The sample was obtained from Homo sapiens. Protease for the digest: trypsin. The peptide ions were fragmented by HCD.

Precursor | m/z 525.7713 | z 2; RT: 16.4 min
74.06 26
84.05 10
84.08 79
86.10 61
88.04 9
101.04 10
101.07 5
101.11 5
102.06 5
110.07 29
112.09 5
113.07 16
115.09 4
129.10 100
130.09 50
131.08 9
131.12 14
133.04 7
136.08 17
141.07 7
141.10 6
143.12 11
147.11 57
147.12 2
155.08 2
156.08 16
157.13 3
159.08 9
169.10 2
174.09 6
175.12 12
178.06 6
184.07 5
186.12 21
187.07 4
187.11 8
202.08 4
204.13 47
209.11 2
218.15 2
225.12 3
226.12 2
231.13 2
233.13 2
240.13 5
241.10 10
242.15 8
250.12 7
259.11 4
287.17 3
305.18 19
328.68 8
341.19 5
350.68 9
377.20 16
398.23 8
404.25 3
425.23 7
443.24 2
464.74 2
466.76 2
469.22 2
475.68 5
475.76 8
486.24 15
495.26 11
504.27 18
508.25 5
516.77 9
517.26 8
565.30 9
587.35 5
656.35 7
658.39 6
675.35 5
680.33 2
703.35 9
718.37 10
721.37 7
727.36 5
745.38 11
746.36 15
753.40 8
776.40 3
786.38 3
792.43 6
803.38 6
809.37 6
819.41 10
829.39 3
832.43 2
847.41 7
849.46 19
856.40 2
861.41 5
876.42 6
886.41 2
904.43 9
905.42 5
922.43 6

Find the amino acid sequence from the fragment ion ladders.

The precursor is at m/z 525.7713, its charge is 2+, and its neutral mass is 1049.528 Da.

For the y series, read from the C-terminus and start from water plus a proton (19.018):
y1 147.11: +128.09 = K
y2 204.13: +57.02 = G
y3 305.18: +101.05 = T
y5 565.30: +260.12 = maybe L/I + M(+15.99), or P + Y; order not shown
y7 792.43: +227.13 = maybe A + R, or L/I + N, or Q + V; order not shown
y8 849.46: +57.03 = G
Subtract the last y ion from the whole peptide (MH+): 201.08 = maybe N + S; order not shown

b ions, from the N-terminus, starting at a proton (1.007):
b1 101.04: +100.03 = G with the terminal +43.01
b2 202.08: +101.04 = T
b3 259.11: +57.03 = G
b5 486.24: +227.13 = maybe A + R, or L/I + N, or Q + V; order not shown
b7 746.36: +260.12 = maybe L/I + M(+15.99), or P + Y; order not shown
b8 847.41: +101.05 = T
b9 904.43: +57.02 = G
Step from the final b ion to the whole peptide (MH+ - H2O): 128.09 = K

These singly charged ions give only part of the sequence: [Carbamyl]-GTG[227.13][260.12]TGK.

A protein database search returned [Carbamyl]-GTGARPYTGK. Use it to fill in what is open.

Gap 227.13 -> AR (227.138)
Gap 260.12 -> PY (260.116)
Peptide mass: 1049.525 Da (calculated).

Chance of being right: 0.99
Annotated peaks:
74.06: T immonium
84.08: K-NH3 immonium
101.04: b1
101.11: K immonium
112.09: R-NH3 immonium
129.10: y1-H2O
130.09: y1-NH3
136.08: Y immonium
147.11: y1
174.09: a2
184.07: b2-H2O
186.12: y2-H2O
187.11: y2-NH3
202.08: b2
204.13: y2
241.10: b3-H2O
259.11: b3
287.17: y3-H2O
305.18: y3
425.23: y8++
466.76: y9-H2O++
469.22: b5-NH3
475.76: y9++
486.24: b5
516.77: p-H2O++
517.26: p-NH3++
565.30: y5
718.37: a7
746.36: b7
792.43: y7
819.41: a8
829.39: b8-H2O
832.43: y8-NH3
847.41: b8
849.46: y8
886.41: b9-H2O
904.43: b9